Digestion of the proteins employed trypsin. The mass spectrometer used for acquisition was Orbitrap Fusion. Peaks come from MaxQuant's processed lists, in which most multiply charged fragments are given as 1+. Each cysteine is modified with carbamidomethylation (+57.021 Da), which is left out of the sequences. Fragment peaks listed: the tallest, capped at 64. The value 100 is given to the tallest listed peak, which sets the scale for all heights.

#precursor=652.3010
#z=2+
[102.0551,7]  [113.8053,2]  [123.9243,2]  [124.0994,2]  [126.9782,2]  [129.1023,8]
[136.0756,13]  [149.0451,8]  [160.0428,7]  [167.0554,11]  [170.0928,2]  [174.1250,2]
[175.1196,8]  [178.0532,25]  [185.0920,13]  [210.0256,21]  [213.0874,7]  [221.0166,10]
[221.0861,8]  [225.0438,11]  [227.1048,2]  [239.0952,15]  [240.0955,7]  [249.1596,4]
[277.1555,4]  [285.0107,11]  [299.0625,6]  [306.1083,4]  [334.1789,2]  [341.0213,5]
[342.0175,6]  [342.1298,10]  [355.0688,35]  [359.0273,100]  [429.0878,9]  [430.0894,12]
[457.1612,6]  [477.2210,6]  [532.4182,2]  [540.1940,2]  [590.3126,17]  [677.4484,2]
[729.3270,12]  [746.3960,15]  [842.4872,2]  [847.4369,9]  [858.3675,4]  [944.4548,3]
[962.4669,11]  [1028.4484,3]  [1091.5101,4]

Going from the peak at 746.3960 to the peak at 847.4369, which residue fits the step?
The gap amounts to 101.0409; the matching residue is threonine (T) at residue mass 101.0477.

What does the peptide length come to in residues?
12 amino acid residues.

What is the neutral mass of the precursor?
1302.587 Da; that is (m/z − 1.00728) times 2.

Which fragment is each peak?
y1 175.12
y4 477.22
y5 590.31
y7 746.40
y8 847.44
y9 962.47
y10 1091.51
b2 213.09
b3 342.13
b4 457.16
y9-H2O 944.45
b5-H2O 540.19
a2 185.09
imm(E) 102.06

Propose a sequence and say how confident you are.
DPEDTGVLAACR [confident]